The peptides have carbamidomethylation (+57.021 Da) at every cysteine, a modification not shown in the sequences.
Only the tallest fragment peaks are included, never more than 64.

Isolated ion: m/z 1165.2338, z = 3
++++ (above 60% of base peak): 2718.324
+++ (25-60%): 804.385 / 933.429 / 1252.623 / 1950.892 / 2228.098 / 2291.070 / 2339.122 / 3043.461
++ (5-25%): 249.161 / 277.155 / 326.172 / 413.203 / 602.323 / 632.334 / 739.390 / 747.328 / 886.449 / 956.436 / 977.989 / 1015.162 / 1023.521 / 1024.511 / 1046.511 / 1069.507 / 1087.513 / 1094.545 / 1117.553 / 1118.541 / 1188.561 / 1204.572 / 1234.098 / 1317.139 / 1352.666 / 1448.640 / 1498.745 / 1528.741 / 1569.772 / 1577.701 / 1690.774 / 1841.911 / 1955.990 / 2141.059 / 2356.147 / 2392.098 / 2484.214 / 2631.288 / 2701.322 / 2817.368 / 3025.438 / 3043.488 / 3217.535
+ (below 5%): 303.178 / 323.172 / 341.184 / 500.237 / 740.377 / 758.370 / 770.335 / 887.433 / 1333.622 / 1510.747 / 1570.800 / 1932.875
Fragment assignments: 602.323 y5 | 739.390 y6 | 886.449 y7 | 1023.521 y8 | 1094.545 y9 | 1252.623 y11 | 1498.745 y13 | 1569.772 y14 | 1841.911 y17 | 977.989 y18^2 | 2141.059 y19 | 2228.098 y20 | 2356.147 y21 | 2484.214 y22 | 2631.288 y23 | 2718.324 y24 | 2817.368 y25 | 3043.488 y27 | 3217.535 y29 | 1690.774 y30^2 | 277.155 b2 | 2339.122 y21-NH3 | 1234.098 y22-NH3^2 | 2701.322 y24-NH3 | 3025.438 y27-H2O | 758.370 b7-H2O | 249.161 a2 | 326.172 PEV internal | 413.203 SPEV internal
Candidate sequences:
* LYSSPEVSFQQSWLNSAAFVSAAHFHANIER (99%)
Mods: none
Chemical formula: C159H229N43O47
Precursor mass error: -1.6 ppm
Share of listed intensity explained: 51%
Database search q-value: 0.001
Source protein: Protein leg1a (leg1a, A5PF61)
Protein positions: 238-268
Organism: Danio rerio
Precursor neutral mass: 3492.680 Da

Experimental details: The sample under study is from Danio rerio. The sample: material: regenerating mandible tissue. Digested with trypsin. Measurements were performed with Q Exactive HF as the instrument. Where isotope peaks gave a fragment's charge, it was converted to its singly charged m/z.